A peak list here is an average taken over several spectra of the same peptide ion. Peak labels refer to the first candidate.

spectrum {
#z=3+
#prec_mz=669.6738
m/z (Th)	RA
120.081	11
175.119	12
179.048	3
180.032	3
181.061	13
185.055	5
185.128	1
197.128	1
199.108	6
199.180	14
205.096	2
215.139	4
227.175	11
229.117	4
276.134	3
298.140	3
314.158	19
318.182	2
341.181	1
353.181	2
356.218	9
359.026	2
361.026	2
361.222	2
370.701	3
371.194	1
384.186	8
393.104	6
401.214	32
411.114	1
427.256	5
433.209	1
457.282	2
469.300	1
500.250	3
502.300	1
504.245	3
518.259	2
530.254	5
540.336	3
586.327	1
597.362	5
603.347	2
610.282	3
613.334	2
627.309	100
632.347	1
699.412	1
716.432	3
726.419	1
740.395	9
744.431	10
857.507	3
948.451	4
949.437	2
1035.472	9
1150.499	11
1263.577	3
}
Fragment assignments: 175.119: y1; 401.214: y3; 530.254: y4; 627.309: y5; 314.158: y5^2+; 740.395: y6; 370.701: y6^2+; 948.451: y7; 1035.472: y8; 1150.499: y9; 1263.577: y10; 227.175: b2; 356.218: b3; 469.300: b4; 540.336: b5; 597.362: b6; 744.431: b7; 857.507: b8; 384.186: y3-NH3; 610.282: y5-NH3; 726.419: b7-H2O; 199.180: a2; 716.432: a7; 185.128: int LA; 205.096: int GF; 229.117: int LD; 276.134: int AGF; 318.182: int GFL; 371.194: int ELAG; 393.104: int DSY[+44.9851]-H2O; 411.114: int DSY[+44.9851]; 427.256: int LELA; 433.209: int GFLD; 120.081: F immonium
First choice: ILELAGFLDSY[+44.9851]IPEPER, 99%
Molecular formula: C91H139N21O30 | Theoretical neutral mass: 2005.9997 Da | Share of listed intensity explained: 82% | Order not fixed by the main ion series: P15-E16

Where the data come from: Sample: Escherichia coli. Ions fragmented via HCD.